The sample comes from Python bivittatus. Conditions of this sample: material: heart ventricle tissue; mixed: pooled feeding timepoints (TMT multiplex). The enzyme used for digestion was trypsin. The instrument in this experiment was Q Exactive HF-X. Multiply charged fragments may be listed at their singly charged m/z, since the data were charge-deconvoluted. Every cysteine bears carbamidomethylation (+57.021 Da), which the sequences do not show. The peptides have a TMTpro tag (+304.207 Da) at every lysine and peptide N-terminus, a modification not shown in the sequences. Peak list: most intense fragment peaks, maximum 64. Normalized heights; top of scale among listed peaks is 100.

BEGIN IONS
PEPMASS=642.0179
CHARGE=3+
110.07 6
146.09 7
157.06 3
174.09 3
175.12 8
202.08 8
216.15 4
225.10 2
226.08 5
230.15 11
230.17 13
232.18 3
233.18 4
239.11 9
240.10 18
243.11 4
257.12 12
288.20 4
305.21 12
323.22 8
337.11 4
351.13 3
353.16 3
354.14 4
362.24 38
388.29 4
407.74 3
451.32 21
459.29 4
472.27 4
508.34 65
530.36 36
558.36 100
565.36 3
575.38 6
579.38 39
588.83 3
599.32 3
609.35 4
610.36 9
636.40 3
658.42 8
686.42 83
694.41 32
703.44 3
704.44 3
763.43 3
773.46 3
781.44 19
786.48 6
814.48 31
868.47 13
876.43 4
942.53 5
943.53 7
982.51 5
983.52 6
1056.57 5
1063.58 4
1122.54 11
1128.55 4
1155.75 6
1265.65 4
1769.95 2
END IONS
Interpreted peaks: y1 +K 451.32, y2 +G 508.34, y3 +A 579.38, y4 +D 694.41, y5 +S 781.44, y6 +S 868.47, y7 +N 982.51, b1 +G 362.24, b2 +P 459.29, b3 +V 558.36, b4 +Q 686.42, b5 +Q 814.48, b6 +Q 942.53, b7 +N 1056.57, y5-H2O 763.43, a3 530.36, a4 658.42, a5 786.48, NS-CO internal 174.09, NS internal 202.08, QN internal 243.11, QQ internal 257.12, intact tag 305.21
Best match: GPVQQQNSSDAGK
Match confidence: confident, 99%
Other contenders: none
Modified residues: only the fixed ones
Calculated mass: 1923.0307 Da
Precursor error: +0.6 ppm
Matched intensity: 72%
Bond coverage: 12 of 12
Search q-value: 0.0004
Neutral mass: 1923.032 Da